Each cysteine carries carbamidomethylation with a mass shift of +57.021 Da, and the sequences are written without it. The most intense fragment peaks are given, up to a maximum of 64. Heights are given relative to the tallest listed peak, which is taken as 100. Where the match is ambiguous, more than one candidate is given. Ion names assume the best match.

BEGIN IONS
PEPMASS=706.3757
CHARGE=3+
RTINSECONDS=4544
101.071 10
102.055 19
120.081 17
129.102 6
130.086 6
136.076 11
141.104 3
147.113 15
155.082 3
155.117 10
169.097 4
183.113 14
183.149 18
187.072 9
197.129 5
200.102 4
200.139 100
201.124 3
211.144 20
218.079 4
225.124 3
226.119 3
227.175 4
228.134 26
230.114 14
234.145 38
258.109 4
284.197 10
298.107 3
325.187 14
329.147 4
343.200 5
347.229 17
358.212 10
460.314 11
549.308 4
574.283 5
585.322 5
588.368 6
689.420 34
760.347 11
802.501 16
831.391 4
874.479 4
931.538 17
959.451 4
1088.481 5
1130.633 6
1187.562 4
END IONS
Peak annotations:
147.113 y1
234.145 y2
347.229 y3
460.314 y4
588.368 y5
689.420 y6
802.501 y7
931.538 y8
1130.633 y10
228.134 b2
325.187 b3
129.102 y1-18
130.086 y1-17
200.139 a2
183.113 int. LS-18
183.149 int. LP-28
187.072 int. EG
200.102 int. AQ
201.124 int. LS
211.144 int. LP
227.175 int. IL
230.114 int. TQ
258.109 int. QE
329.147 int. EAQ
343.200 int. LTQ
358.212 int. PLF
574.283 int. PLFSE
101.071 Imm-Q
102.055 Imm-E
120.081 Imm-F
Top hit: NLPLFSEGEAQELTQILSK
ID confidence: confident
Alternatives: none in contention
Mods: none
Monoisotopic mass: 2116.1052 Da
Error: +0.0 ppm
Matched intensity: 83%
Bond coverage: 11 of 18
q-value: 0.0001
Species: Mus musculus
Neutral mass: 2116.105 Da
Stretches of unproven order: N1-L2, L4-E9, A10-Q11

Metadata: The sample was sourced from Mus musculus. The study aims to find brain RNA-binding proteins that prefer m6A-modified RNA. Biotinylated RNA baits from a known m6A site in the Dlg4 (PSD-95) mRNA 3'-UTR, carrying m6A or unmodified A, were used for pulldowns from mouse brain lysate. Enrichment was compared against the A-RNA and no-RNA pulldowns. Recorded for this sample: material: brain lysate; extract: RNA pulldown eluate (biotin elution). Proteolysis: trypsin. Instrument of acquisition: Q Exactive HF.